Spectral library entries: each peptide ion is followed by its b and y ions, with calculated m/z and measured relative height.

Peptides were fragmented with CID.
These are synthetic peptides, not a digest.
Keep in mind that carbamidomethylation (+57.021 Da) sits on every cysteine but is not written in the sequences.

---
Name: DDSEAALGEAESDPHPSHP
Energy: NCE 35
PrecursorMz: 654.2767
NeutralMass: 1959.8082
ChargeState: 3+
data:
- [231.061, 3, "b2"]
- [287.640, 2, "y5++"]
- [318.093, 1, "b3"]
- [336.167, 10, "y6++"]
- [393.680, 3, "y7++"]
- [437.214, 7, "y4"]
- [447.136, 3, "b4"]
- [501.717, 4, "y9++"]
- [518.173, 7, "b5"]
- [537.236, 10, "y10++"]
- [574.273, 4, "y5"]
- [589.210, 16, "b6"]
- [601.757, 14, "y11++"]
- [630.268, 100, "y12++"]
- [671.326, 6, "y6"]
- [686.810, 39, "y13++"]
- [702.294, 23, "b7"]
- [722.329, 27, "y14++"]
- [757.847, 43, "y15++"]
- [759.316, 5, "b8"]
- [762.808, 1, "b15++"]
- [786.353, 1, "y7"]
- [822.368, 15, "y16++"]
- [854.850, 1, "b17++"]
- [865.884, 34, "y17++"]
- [873.385, 4, "y8"]
- [888.358, 3, "b9"]
- [923.398, 16, "y18++"]
- [959.395, 2, "b10"]
- [1088.438, 1, "b11"]
- [1175.470, 2, "b12"]

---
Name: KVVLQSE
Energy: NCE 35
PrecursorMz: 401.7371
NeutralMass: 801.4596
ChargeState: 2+
data:
- [148.060, 9, "y1"]
- [228.171, 6, "b2"]
- [235.092, 77, "y2"]
- [284.694, 3, "b5++"]
- [327.239, 32, "b3"]
- [328.211, 8, "b6++"]
- [363.151, 18, "y3"]
- [440.323, 24, "b4"]
- [476.235, 32, "y4"]
- [568.382, 100, "b5"]
- [575.304, 9, "y5"]
- [655.414, 15, "b6"]

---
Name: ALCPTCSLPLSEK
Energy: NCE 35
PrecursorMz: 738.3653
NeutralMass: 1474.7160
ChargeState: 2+
data:
- [345.159, 24, "b3"]
- [363.187, 4, "y3"]
- [517.763, 1, "y9++"]
- [543.260, 2, "b5"]
- [566.289, 6, "y10++"]
- [573.324, 29, "y5"]
- [646.305, 100, "y11++"]
- [686.408, 4, "y6"]
- [703.290, 6, "b6"]
- [773.440, 7, "y7"]
- [790.322, 2, "b7"]
- [903.406, 16, "b8"]
- [933.471, 5, "y8"]
- [1034.519, 2, "y9"]
- [1113.543, 5, "b10"]
- [1131.571, 81, "y10"]
- [1200.575, 1, "b11"]
- [1291.602, 3, "y11"]
- [1329.618, 1, "b12"]

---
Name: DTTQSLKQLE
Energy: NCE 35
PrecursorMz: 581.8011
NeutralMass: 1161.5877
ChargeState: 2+
data:
- [217.082, 1, "b2"]
- [261.145, 13, "y2"]
- [389.203, 6, "y3"]
- [423.240, 1, "y7++"]
- [446.188, 4, "b4"]
- [451.733, 20, "b8++"]
- [473.764, 9, "y8++"]
- [508.275, 100, "b9++"]
- [517.298, 73, "y4"]
- [524.288, 2, "y9++"]
- [533.220, 6, "b5"]
- [630.382, 9, "y5"]
- [646.304, 15, "b6"]
- [717.414, 17, "y6"]
- [774.399, 7, "b7"]
- [845.473, 5, "y7"]
- [902.458, 47, "b8"]
- [946.520, 4, "y8"]
- [1015.542, 58, "b9"]

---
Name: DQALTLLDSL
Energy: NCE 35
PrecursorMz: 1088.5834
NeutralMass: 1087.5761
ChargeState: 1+
data:
- [428.214, 2, "b4"]
- [529.262, 6, "b5"]
- [560.329, 4, "y5"]
- [642.346, 28, "b6"]
- [661.377, 11, "y6"]
- [755.430, 56, "b7"]
- [774.461, 6, "y7"]
- [845.498, 5, "y8"]
- [870.457, 38, "b8"]
- [957.489, 100, "b9"]
- [973.556, 2, "y9"]